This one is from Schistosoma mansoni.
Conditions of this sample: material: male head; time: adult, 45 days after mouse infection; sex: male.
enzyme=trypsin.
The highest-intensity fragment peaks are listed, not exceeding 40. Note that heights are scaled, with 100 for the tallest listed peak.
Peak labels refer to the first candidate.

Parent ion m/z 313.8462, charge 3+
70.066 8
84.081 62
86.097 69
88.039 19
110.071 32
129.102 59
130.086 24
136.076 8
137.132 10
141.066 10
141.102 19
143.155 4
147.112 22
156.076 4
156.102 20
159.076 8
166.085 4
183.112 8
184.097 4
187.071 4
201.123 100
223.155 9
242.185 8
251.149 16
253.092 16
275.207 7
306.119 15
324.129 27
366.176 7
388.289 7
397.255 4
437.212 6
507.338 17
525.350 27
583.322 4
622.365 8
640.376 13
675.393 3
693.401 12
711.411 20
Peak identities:
147.11  y1
275.21  y2
388.29  y3
525.35  y4
640.38  y5
711.41  y6
129.10  y1-H2O
130.09  y1-NH3
507.34  y4-H2O
622.37  y5-H2O
693.40  y6-H2O
88.04  a1
201.12  a2
159.08  internal AD-CO
187.07  internal AD
223.16  internal HL-CO
242.19  internal LK
251.15  internal HL
253.09  internal DH
324.13  internal ADH
366.18  internal DHL
437.21  internal IADH
84.08  K-NH3 immonium
86.10  L/I immonium
110.07  H immonium
Candidate: DIADHLKK
Confidence: 99%
Calculated mass: 938.5185 Da; Matched intensity: 83%; Bonds covered: 6 of 7; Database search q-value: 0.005